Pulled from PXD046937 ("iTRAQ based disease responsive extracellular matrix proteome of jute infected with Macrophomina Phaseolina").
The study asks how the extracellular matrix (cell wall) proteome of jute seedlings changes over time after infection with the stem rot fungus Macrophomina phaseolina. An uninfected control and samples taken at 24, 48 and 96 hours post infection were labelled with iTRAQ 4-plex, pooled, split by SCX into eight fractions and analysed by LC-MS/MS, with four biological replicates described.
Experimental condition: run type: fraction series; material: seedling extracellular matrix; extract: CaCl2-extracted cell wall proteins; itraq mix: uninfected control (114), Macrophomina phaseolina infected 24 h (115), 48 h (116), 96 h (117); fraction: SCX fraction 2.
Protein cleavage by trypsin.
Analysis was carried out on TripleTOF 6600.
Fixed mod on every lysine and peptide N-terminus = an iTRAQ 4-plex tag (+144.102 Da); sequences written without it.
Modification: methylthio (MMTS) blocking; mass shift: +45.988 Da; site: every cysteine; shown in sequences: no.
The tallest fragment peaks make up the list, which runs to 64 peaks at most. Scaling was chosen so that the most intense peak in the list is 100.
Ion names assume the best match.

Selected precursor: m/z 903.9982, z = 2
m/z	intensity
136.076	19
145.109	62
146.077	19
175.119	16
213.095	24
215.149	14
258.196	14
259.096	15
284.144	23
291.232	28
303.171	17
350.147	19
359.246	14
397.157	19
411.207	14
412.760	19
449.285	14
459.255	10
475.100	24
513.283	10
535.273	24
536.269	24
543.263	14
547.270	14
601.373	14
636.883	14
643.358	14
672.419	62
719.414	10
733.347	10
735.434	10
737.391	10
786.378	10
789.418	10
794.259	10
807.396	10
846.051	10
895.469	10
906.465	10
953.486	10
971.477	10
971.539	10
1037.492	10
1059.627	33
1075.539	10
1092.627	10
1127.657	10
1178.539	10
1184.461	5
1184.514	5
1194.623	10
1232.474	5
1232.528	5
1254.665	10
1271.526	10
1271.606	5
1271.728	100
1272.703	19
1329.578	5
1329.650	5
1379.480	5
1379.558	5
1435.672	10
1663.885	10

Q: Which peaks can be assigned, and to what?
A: 175.119 (y(1)), 359.246 (y(3)), 601.373 (y(5)), 672.419 (y(6)), 1059.627 (y(8)), 1271.728 (y(10)), 258.196 (b(1)), 1254.665 (y(10)-NH3), 895.469 (prec-NH3 2+), 136.076 (imm. Y)

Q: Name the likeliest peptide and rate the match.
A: LYDPDKDALEALR - secure

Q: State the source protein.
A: glucan endo-1,3-beta-D-glucosidase (COLO4_21320, A0A1R3IU39), residues 41 to 53.

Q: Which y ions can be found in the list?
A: y1, y3, y5, y6, y8 and y10.